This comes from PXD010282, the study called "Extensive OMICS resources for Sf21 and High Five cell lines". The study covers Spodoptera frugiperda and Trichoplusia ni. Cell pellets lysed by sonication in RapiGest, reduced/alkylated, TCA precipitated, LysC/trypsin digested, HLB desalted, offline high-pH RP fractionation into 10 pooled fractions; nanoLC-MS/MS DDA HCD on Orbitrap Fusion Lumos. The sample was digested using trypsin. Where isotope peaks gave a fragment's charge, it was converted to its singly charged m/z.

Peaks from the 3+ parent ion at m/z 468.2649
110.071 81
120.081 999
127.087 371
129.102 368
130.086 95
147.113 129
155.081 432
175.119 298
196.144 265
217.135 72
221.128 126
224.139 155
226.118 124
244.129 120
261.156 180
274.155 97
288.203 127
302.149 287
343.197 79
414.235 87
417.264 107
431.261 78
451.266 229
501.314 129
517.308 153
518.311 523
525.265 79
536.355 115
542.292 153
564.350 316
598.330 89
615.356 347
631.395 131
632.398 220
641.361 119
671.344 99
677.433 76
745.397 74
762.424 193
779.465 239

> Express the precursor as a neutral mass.
It comes to 1401.773 Da, via (m/z − 1.00728) × 3.

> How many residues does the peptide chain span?
The peptide is 12 residues long.

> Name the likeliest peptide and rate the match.
KDVAQVFNNVLR, 99%

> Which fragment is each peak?
175.119: y1 | 288.203: y2 | 501.314: y4 | 615.356: y5 | 762.424: y6 | 244.129: b2 | 343.197: b3 | 414.235: b4 | 542.292: b5 | 641.361: b6 | 598.330: y5-NH3 | 745.397: y6-NH3 | 226.118: b2-H2O | 525.265: b5-NH3 | 120.081: imm(F)

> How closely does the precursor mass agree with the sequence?
The expected m/z is 468.2649, making the error 0.0 ppm.

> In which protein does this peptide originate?
Protein Mo25 (LOC118273722, A0A2H1W183, Spodoptera frugiperda), residues 93 to 104.

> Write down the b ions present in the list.
b2, b3, b4, b5 and b6.

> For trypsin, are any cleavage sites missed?
1; cleavage was missed after K1.